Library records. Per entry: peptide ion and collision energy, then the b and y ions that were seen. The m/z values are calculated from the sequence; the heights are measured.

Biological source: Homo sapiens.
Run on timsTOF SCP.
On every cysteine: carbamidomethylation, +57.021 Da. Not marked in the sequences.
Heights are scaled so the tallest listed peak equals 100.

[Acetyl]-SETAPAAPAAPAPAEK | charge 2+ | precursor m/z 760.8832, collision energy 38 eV
<mz>851.462</mz><i>100</i> [y9];
<mz>1090.589</mz><i>48</i> [y12];
<mz>360.140</mz><i>29</i> [b3];
<mz>612.335</mz><i>24</i> [y6];
<mz>444.245</mz><i>22</i> [y4];
<mz>431.177</mz><i>20</i> [b4];
<mz>683.372</mz><i>15</i> [y7];
<mz>922.499</mz><i>14</i> [y10];
<mz>599.267</mz><i>11</i> [b6];
<mz>259.092</mz><i>8</i> [b2];
<mz>528.230</mz><i>7</i> [b5];
<mz>670.304</mz><i>6</i> [b7];
<mz>754.409</mz><i>6</i> [y8];
<mz>515.282</mz><i>5</i> [y5];
<mz>1161.626</mz><i>4</i> [y13];
<mz>993.536</mz><i>4</i> [y11];
<mz>276.155</mz><i>3</i> [y2];
<mz>347.193</mz><i>2</i> [y3];
<mz>1262.674</mz><i>2</i> [y14];
<mz>767.357</mz><i>2</i> [b8];
<mz>838.394</mz><i>2</i> [b9];
<mz>909.431</mz><i>2</i> [b10];
<mz>1006.484</mz><i>1</i> [b11];
<mz>1077.521</mz><i>1</i> [b12]

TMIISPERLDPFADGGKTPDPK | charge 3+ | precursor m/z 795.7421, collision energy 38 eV
<mz>615.312</mz><i>100</i> [y12 2+];
<mz>965.491</mz><i>75</i> [b18 2+];
<mz>457.733</mz><i>62</i> [y9 2+];
<mz>1077.066</mz><i>60</i> [y20 2+];
<mz>233.095</mz><i>53</i> [b2];
<mz>546.296</mz><i>52</i> [b5];
<mz>1071.530</mz><i>51</i> [b20 2+];
<mz>920.465</mz><i>47</i> [y17 2+];
<mz>963.981</mz><i>47</i> [y18 2+];
<mz>244.166</mz><i>43</i> [y2];
<mz>456.245</mz><i>33</i> [y4];
<mz>1156.603</mz><i>32</i> [b10];
<mz>346.180</mz><i>32</i> [b3];
<mz>685.388</mz><i>31</i> [y6];
<mz>459.264</mz><i>28</i> [b4];
<mz>914.458</mz><i>22</i> [y9];
<mz>1020.523</mz><i>18</i> [y19 2+];
<mz>557.293</mz><i>12</i> [y5]

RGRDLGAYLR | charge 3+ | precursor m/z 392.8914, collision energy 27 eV
<mz>510.783</mz><i>100</i> [y9 2+];
<mz>328.185</mz><i>67</i> [b6 2+];
<mz>288.203</mz><i>64</i> [y2];
<mz>451.266</mz><i>59</i> [y3];
<mz>501.778</mz><i>58</i> [b9 2+];
<mz>579.325</mz><i>50</i> [y5];
<mz>370.231</mz><i>48</i> [b3];
<mz>363.704</mz><i>46</i> [b7 2+];
<mz>726.401</mz><i>46</i> [b7];
<mz>482.272</mz><i>45</i> [y8 2+];
<mz>522.303</mz><i>38</i> [y4];
<mz>445.236</mz><i>36</i> [b8 2+];
<mz>807.436</mz><i>28</i> [y7];
<mz>692.409</mz><i>22</i> [y6]

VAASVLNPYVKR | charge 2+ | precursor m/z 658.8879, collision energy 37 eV
<mz>662.398</mz><i>100</i> [y5];
<mz>1075.626</mz><i>52</i> [y9];
<mz>889.525</mz><i>37</i> [y7];
<mz>988.594</mz><i>37</i> [y8];
<mz>428.250</mz><i>33</i> [b5];
<mz>329.182</mz><i>30</i> [b4];
<mz>541.334</mz><i>27</i> [b6];
<mz>776.441</mz><i>26</i> [y6];
<mz>1146.663</mz><i>20</i> [y10];
<mz>565.346</mz><i>13</i> [y4];
<mz>402.282</mz><i>8</i> [y3]

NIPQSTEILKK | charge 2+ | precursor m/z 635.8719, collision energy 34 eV
<mz>388.292</mz><i>100</i> [y3];
<mz>1043.609</mz><i>68</i> [y9];
<mz>731.466</mz><i>59</i> [y6];
<mz>946.557</mz><i>52</i> [y8];
<mz>818.498</mz><i>51</i> [y7];
<mz>501.376</mz><i>49</i> [y4]

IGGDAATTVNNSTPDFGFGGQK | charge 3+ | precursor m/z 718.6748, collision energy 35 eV
<mz>952.452</mz><i>100</i> [y9];
<mz>476.730</mz><i>64</i> [y9 2+];
<mz>740.373</mz><i>60</i> [y7];
<mz>485.235</mz><i>37</i> [b6];
<mz>593.304</mz><i>36</i> [y6];
<mz>784.871</mz><i>32</i> [y15 2+];
<mz>414.198</mz><i>32</i> [b5];
<mz>527.254</mz><i>30</i> [y10 2+];
<mz>586.283</mz><i>27</i> [b7];
<mz>786.399</mz><i>27</i> [b9];
<mz>428.203</mz><i>25</i> [y8 2+];
<mz>536.283</mz><i>25</i> [y5];
<mz>389.214</mz><i>24</i> [y4];
<mz>570.770</mz><i>23</i> [y11 2+];
<mz>684.813</mz><i>23</i> [y13 2+];
<mz>992.456</mz><i>23</i> [y20 2+];
<mz>1053.500</mz><i>22</i> [y10];
<mz>1368.618</mz><i>22</i> [y13];
<mz>332.193</mz><i>20</i> [y3];
<mz>297.156</mz><i>17</i> [y6 2+];
<mz>1202.565</mz><i>17</i> [b13];
<mz>1014.485</mz><i>17</i> [b11];
<mz>1140.532</mz><i>16</i> [y11];
<mz>900.442</mz><i>15</i> [b10];
<mz>855.400</mz><i>14</i> [y8];
<mz>1101.517</mz><i>12</i> [b12];
<mz>687.331</mz><i>11</i> [b8];
<mz>343.161</mz><i>10</i> [b4];
<mz>1254.575</mz><i>5</i> [y12]

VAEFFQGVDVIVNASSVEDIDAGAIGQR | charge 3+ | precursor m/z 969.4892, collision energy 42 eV
<mz>601.342</mz><i>100</i> [y6];
<mz>787.406</mz><i>96</i> [y8];
<mz>360.199</mz><i>93</i> [y3];
<mz>722.351</mz><i>90</i> [b6];
<mz>447.224</mz><i>88</i> [b4];
<mz>473.283</mz><i>83</i> [y4];
<mz>709.350</mz><i>76</i> [y14 2+];
<mz>544.320</mz><i>68</i> [y5];
<mz>622.318</mz><i>66</i> [y12 2+];
<mz>1015.517</mz><i>65</i> [y10];
<mz>851.424</mz><i>63</i> [y17 2+];
<mz>1417.692</mz><i>63</i> [y14];
<mz>300.155</mz><i>62</i> [b3];
<mz>993.468</mz><i>59</i> [b9];
<mz>672.379</mz><i>58</i> [y7];
<mz>907.966</mz><i>57</i> [y18 2+];
<mz>594.292</mz><i>56</i> [b5];
<mz>1144.559</mz><i>56</i> [y11];
<mz>1243.628</mz><i>53</i> [y12];
<mz>801.890</mz><i>44</i> [y16 2+];
<mz>1092.536</mz><i>42</i> [b10];
<mz>900.490</mz><i>38</i> [y9];
<mz>1230.622</mz><i>34</i> [y24 2+];
<mz>878.441</mz><i>33</i> [b8];
<mz>1304.688</mz><i>32</i> [b12];
<mz>1489.769</mz><i>31</i> [b14];
<mz>1064.548</mz><i>22</i> [y21 2+];
<mz>1205.620</mz><i>16</i> [b11];
<mz>779.372</mz><i>6</i> [b7]